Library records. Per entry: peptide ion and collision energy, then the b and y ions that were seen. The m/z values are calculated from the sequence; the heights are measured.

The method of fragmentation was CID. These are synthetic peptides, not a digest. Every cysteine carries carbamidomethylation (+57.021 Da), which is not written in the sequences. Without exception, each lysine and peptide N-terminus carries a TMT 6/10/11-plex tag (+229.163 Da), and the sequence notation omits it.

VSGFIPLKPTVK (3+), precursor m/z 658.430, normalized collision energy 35
- 329.239 | 120 <b1>
- 376.276 | 270 <y1>
- 416.271 | 50 <b2>
- 473.292 | 60 <b3>
- 475.344 | 60 <y2>
- 515.855 | 180 <y5²⁺>
- 572.397 | 30 <y6²⁺>
- 576.392 | 50 <y3>
- 620.361 | 1000 <b4>
- 650.923 | 720 <b8²⁺>
- 673.445 | 980 <y4>
- 677.465 | 100 <y8²⁺>
- 699.450 | 20 <b9²⁺>
- 733.445 | 460 <b5>
- 749.974 | 60 <b10²⁺>
- 751.000 | 50 <y9²⁺>
- 779.510 | 110 <y10²⁺>
- 799.508 | 110 <b11²⁺>
- 823.026 | 480 <y11²⁺>
- 830.497 | 20 <b6>
- 943.581 | 70 <b7>
- 1030.703 | 40 <y5>
- 1143.786 | 40 <y6>
- 1240.839 | 90 <y7>
- 1300.839 | 10 <b8>

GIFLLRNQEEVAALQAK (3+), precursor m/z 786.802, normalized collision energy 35
- 287.192 | 51 <b1>
- 376.276 | 344 <y1>
- 400.276 | 91 <b2>
- 447.313 | 545 <y2>
- 465.310 | 71 <b6²⁺>
- 522.332 | 61 <b7²⁺>
- 547.344 | 101 <b3>
- 575.371 | 626 <y3>
- 586.361 | 71 <b8²⁺>
- 650.882 | 273 <b9²⁺>
- 660.428 | 151 <b4>
- 688.456 | 455 <y4>
- 715.404 | 1000 <b10²⁺>
- 759.493 | 394 <y5>
- 764.938 | 465 <b11²⁺>
- 773.512 | 111 <b5>
- 793.447 | 30 <y12²⁺>
- 800.456 | 626 <b12²⁺>
- 830.530 | 333 <y6>
- 835.975 | 828 <b13²⁺>
- 849.989 | 51 <y13²⁺>
- 892.517 | 455 <b14²⁺>
- 906.531 | 91 <y14²⁺>
- 929.598 | 212 <y7>
- 956.546 | 404 <b15²⁺>
- 980.065 | 151 <y15²⁺>
- 992.065 | 192 <b16²⁺>
- 1036.607 | 40 <y16²⁺>
- 1043.656 | 10 <b7>
- 1058.641 | 162 <y8>
- 1171.715 | 10 <b8>
- 1187.683 | 30 <y9>
- 1300.757 | 20 <b9>
- 1315.742 | 20 <y10>
- 1429.785 | 91 <y11>
- 1528.869 | 61 <b11>
- 1599.906 | 40 <b12>
- 1670.943 | 51 <b13>
- 1784.027 | 40 <b14>
- 1912.085 | 20 <b15>

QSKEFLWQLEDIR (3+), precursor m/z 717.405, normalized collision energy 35
- 288.203 | 478 <y2>
- 358.229 | 22 <b1>
- 466.284 | 109 <b4²⁺>
- 539.818 | 87 <b5²⁺>
- 596.361 | 130 <b6²⁺>
- 645.357 | 22 <y5>
- 689.400 | 109 <b7²⁺>
- 753.429 | 304 <b8²⁺>
- 773.415 | 22 <y6>
- 809.971 | 65 <b9²⁺>
- 874.493 | 152 <b10²⁺>
- 896.993 | 43 <y12²⁺>
- 931.561 | 1000 <b4>
- 959.495 | 65 <y7>
- 988.548 | 43 <b12²⁺>
- 1072.579 | 22 <y8>
- 1191.714 | 43 <b6>

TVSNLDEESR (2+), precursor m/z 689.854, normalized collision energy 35
- 262.151 | 260 <y2>
- 331.218 | 90 <b1>
- 391.194 | 110 <y3>
- 430.286 | 120 <b2>
- 431.699 | 20 <y7²⁺>
- 517.318 | 60 <b3>
- 520.236 | 760 <y4>
- 631.361 | 120 <b4>
- 635.263 | 60 <y5>
- 744.445 | 130 <b5>
- 748.347 | 40 <y6>
- 859.472 | 1000 <b6>
- 862.390 | 50 <y7>
- 949.422 | 180 <y8>
- 988.515 | 210 <b7>
- 1048.491 | 160 <y9>
- 1117.557 | 330 <b8>
- 1204.589 | 60 <b9>

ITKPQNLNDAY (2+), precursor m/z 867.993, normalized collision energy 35
- 343.254 | 30 <b1>
- 444.302 | 10 <b2>
- 513.839 | 20 <b5²⁺>
- 570.861 | 90 <b6²⁺>
- 627.403 | 50 <b7²⁺>
- 684.424 | 150 <b8²⁺>
- 741.938 | 1000 <b9²⁺>
- 777.456 | 370 <b10²⁺>
- 801.560 | 120 <b3>
- 934.427 | 70 <y8>
- 1026.671 | 20 <b5>
- 1140.714 | 20 <b6>
- 1253.798 | 10 <b7>
- 1291.684 | 10 <y9>
- 1392.732 | 30 <y10>

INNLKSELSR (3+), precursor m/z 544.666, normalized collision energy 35
- 175.119 | 80 <y1>
- 188.121 | 10 <y3²⁺>
- 262.151 | 10 <y2>
- 343.254 | 70 <b1>
- 375.235 | 220 <y3>
- 457.297 | 60 <b2>
- 474.787 | 50 <y6²⁺>
- 504.278 | 20 <y4>
- 521.345 | 330 <b5²⁺>
- 531.329 | 60 <y7²⁺>
- 564.861 | 90 <b6²⁺>
- 571.340 | 110 <b3>
- 588.351 | 60 <y8²⁺>
- 591.310 | 60 <y5>
- 629.382 | 1000 <b7²⁺>
- 645.372 | 340 <y9²⁺>
- 684.424 | 30 <b4>
- 685.924 | 380 <b8²⁺>
- 729.440 | 540 <b9²⁺>
- 948.568 | 10 <y6>

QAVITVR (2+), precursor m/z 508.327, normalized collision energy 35
- 175.119 | 699 <y1>
- 274.187 | 96 <y2>
- 329.716 | 12 <y6²⁺>
- 358.229 | 807 <b1>
- 375.235 | 96 <y3>
- 429.266 | 349 <b2>
- 488.319 | 169 <y4>
- 528.334 | 843 <b3>
- 587.388 | 277 <y5>
- 641.418 | 1000 <b4>
- 658.425 | 855 <y6>
- 742.466 | 904 <b5>
- 841.534 | 434 <b6>

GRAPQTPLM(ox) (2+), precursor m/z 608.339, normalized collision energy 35
- 279.137 | 40 <y2>
- 287.192 | 20 <b1>
- 370.224 | 60 <b5²⁺>
- 376.190 | 330 <y3>
- 420.748 | 210 <b6²⁺>
- 443.293 | 120 <b2>
- 469.274 | 90 <b7²⁺>
- 477.238 | 140 <y4>
- 514.330 | 170 <b3>
- 525.817 | 1000 <b8²⁺>
- 702.349 | 110 <y6>
- 739.441 | 120 <b5>
- 773.386 | 70 <y7>
- 840.489 | 290 <b6>
- 929.487 | 10 <y8>
- 1050.626 | 110 <b8>

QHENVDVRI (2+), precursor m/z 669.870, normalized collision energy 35
- 288.203 | 10 <y2>
- 358.229 | 40 <b1>
- 387.271 | 700 <y3>
- 476.738 | 70 <b6²⁺>
- 495.288 | 30 <b2>
- 526.272 | 10 <b7²⁺>
- 604.323 | 50 <b8²⁺>
- 624.330 | 60 <b3>
- 715.410 | 40 <y6>
- 738.373 | 20 <b4>
- 837.442 | 30 <b5>
- 844.452 | 20 <y7>
- 952.469 | 1000 <b6>
- 981.511 | 50 <y8>
- 1051.537 | 20 <b7>

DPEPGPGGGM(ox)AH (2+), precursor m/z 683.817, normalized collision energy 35
- 227.114 | 30 <y2>
- 273.110 | 50 <y6²⁺>
- 345.197 | 570 <b1>
- 374.149 | 20 <y3>
- 431.171 | 50 <y4>
- 442.250 | 20 <b2>
- 488.192 | 60 <y5>
- 545.214 | 20 <y6>
- 571.292 | 1000 <b3>
- 642.266 | 370 <y7>
- 668.345 | 40 <b4>
- 699.288 | 20 <y8>
- 725.367 | 170 <b5>
- 796.341 | 690 <y9>
- 822.419 | 10 <b6>
- 879.441 | 110 <b7>
- 936.462 | 90 <b8>
- 993.484 | 90 <b9>
- 1022.436 | 550 <y11>
- 1140.519 | 130 <b10>
- 1211.556 | 400 <b11>

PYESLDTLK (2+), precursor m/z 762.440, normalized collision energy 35
- 376.276 | 340 <y1>
- 489.360 | 120 <y2>
- 490.286 | 150 <b2>
- 590.407 | 930 <y3>
- 619.329 | 390 <b3>
- 705.434 | 210 <y4>
- 706.361 | 520 <b4>
- 818.518 | 110 <y5>
- 819.445 | 140 <b5>
- 905.551 | 440 <y6>
- 934.472 | 1000 <b6>
- 1034.593 | 110 <y7>
- 1035.520 | 160 <b7>
- 1148.604 | 110 <b8>
- 1197.656 | 50 <y8>

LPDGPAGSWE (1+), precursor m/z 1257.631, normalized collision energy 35
- 440.307 | 10 <b2>
- 555.334 | 810 <b3>
- 612.355 | 50 <b4>
- 646.283 | 60 <y6>
- 703.305 | 190 <y7>
- 780.445 | 70 <b6>
- 837.467 | 70 <b7>
- 915.384 | 1000 <y9>
- 924.499 | 160 <b8>
- 1110.578 | 200 <b9>

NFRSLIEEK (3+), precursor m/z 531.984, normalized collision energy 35
- 188.642 | 37 <y1²⁺>
- 324.195 | 444 <b3²⁺>
- 344.213 | 111 <b1>
- 367.711 | 185 <b4²⁺>
- 376.276 | 667 <y1>
- 424.253 | 259 <b5²⁺>
- 480.795 | 333 <b6²⁺>
- 491.282 | 148 <b2>
- 505.318 | 1000 <y2>
- 545.316 | 926 <b7²⁺>
- 552.335 | 74 <y7²⁺>
- 609.838 | 629 <b8²⁺>
- 625.869 | 222 <y8²⁺>
- 634.361 | 1000 <y3>
- 734.415 | 74 <b4>
- 747.445 | 333 <y4>
- 847.499 | 37 <b5>
- 860.529 | 148 <y5>
- 947.561 | 148 <y6>
- 960.583 | 37 <b6>
- 1089.625 | 37 <b7>

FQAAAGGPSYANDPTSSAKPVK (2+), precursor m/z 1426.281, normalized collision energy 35
- 505.297 | 40 <b2>
- 572.397 | 100 <y3>
- 576.334 | 40 <b3>
- 647.371 | 50 <b4>
- 718.409 | 70 <b5>
- 775.430 | 50 <b6>
- 801.467 | 40 <y11²⁺>
- 832.451 | 60 <b7>
- 929.655 | 70 <y4>
- 1000.692 | 10 <y5>
- 1010.559 | 60 <y15²⁺>
- 1016.536 | 20 <b9>
- 1067.581 | 20 <y17²⁺>
- 1087.724 | 40 <y6>
- 1138.618 | 20 <y19²⁺>
- 1140.587 | 130 <b19²⁺>
- 1174.137 | 20 <y20²⁺>
- 1174.756 | 30 <y7>
- 1179.600 | 60 <b10>
- 1189.113 | 20 <b20²⁺>
- 1238.166 | 150 <y21²⁺>
- 1250.637 | 60 <b11>
- 1275.804 | 10 <y8>
- 1364.680 | 60 <b12>
- 1372.856 | 1000 <y9>
- 1479.707 | 620 <b13>
- 1487.883 | 40 <y10>
- 1601.926 | 60 <y11>
- 1672.963 | 80 <y12>
- 1677.807 | 10 <b15>
- 1764.839 | 10 <b16>
- 1836.027 | 40 <y13>
- 1851.871 | 10 <b17>
- 1923.059 | 40 <y14>